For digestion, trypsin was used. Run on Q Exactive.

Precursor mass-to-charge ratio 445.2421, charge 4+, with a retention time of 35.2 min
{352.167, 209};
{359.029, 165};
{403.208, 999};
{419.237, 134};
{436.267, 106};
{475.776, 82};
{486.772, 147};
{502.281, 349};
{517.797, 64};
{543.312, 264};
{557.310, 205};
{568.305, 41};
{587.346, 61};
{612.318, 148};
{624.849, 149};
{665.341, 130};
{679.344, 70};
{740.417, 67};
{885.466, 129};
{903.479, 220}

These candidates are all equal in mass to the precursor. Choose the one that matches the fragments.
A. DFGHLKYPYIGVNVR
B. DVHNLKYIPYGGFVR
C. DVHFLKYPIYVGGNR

Answer: C
Matches among the b and y ions: 0 for A, 2 for B and 8 for C.

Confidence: almost certain
Assignments: 352.167 is b3 | 403.208 is y4 | 502.281 is y5 | 557.310 is b9 2+ | 612.318 is b5 | 665.341 is y6 | 740.417 is b6 | 885.466 is b7-H2O | 903.479 is b7